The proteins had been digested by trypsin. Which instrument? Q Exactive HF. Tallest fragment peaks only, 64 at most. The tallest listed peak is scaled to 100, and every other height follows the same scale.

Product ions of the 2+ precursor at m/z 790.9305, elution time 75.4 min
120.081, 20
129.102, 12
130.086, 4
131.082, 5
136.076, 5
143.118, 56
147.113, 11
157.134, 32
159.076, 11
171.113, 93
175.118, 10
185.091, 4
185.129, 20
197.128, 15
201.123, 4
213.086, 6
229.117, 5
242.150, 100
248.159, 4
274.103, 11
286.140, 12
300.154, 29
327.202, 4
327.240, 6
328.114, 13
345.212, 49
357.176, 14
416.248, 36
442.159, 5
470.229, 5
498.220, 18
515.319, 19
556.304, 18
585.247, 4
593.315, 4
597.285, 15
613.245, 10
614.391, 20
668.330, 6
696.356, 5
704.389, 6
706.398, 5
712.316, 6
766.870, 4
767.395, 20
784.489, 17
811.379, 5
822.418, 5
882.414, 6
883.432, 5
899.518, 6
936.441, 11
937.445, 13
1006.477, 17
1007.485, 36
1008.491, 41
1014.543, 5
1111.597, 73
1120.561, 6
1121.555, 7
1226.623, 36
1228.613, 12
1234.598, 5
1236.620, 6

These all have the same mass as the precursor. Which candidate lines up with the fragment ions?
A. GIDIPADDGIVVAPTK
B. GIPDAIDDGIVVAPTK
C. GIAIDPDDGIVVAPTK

Selected: C, GIAIDPDDGIVVAPTK.

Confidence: very high
Peak labels:
* 129.102 = y1-H2O
* 130.086 = y1-NH3
* 143.118 = a2
* 147.113 = y1
* 157.134 = internal IA-CO
* 171.113 = b2
* 185.091 = internal DP-CO
* 185.129 = internal IA
* 201.123 = internal ID-CO
* 213.086 = internal DP
* 229.117 = internal ID
* 242.150 = b3
* 248.159 = y2
* 286.140 = internal DGI
* 300.154 = internal AID
* 327.202 = y3-H2O
* 328.114 = internal DPD
* 345.212 = y3
* 416.248 = y4
* 498.220 = internal PDDGI
* 515.319 = y5
* 556.304 = y11++
* 597.285 = internal PDDGIV
* 614.391 = y6
* 784.489 = y8
* 899.518 = y9
* 1014.543 = y10
* 1111.597 = y11
* 1226.623 = y12